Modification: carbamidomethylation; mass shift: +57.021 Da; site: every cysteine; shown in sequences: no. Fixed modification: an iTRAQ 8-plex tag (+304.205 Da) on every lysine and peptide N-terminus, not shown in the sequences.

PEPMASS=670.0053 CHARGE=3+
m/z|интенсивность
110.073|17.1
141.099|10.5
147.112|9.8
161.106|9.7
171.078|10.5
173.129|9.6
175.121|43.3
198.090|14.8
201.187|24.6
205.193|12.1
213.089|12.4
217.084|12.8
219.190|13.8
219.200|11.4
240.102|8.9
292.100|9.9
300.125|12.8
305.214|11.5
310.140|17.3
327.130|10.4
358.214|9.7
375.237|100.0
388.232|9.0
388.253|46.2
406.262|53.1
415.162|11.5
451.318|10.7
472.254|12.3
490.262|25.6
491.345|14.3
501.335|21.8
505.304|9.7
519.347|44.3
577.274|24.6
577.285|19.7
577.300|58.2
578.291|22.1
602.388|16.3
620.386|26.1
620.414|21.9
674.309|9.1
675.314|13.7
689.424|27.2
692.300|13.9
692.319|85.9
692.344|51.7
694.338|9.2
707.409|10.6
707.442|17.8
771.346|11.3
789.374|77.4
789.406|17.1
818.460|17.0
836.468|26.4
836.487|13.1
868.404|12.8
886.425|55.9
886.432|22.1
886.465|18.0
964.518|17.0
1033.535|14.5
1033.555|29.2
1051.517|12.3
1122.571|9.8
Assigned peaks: 175.121 is y1, 213.089 is int PN[Deamidated], 217.084 is int SE, 305.214 is whole tag, 310.140 is int PPN[Deamidated], 358.214 is y3-NH3, 375.237 is y3, 406.262 is b1, 472.254 is y4-H2O, 490.262 is y4, 491.345 is a2, 501.335 is b2-H2O, 519.347 is b2, 577.300 is y5, 602.388 is b3-H2O, 620.386 is b3, 674.309 is y6-H2O, 689.424 is b4-H2O, 692.319 is y6, 789.374 is y7, 818.460 is b5-H2O, 836.468 is b5, 868.404 is y8-H2O, 886.425 is y8, 964.518 is b6, 1033.555 is b7-H2O
Match: TITSEQSAPPN[Deamidated]SN[Deamidated]SIR (firm, 98%)
Modified residues: deamidation on N11 and deamidation on N13 | Bonds covered: 12 of 15 | Observed mass: 2006.994 Da | Stretches of unproven order: S4-E5, S7-A8, S14-I15

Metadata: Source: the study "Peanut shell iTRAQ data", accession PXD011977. Organism(s): Arachis hypogaea. Sample conditions: run type: fraction series; material: shell; extract: high-pH reversed-phase peptide fraction; itraq channels: mixed treatment conditions. Protease: trypsin. The spectra were recorded on TripleTOF 5600.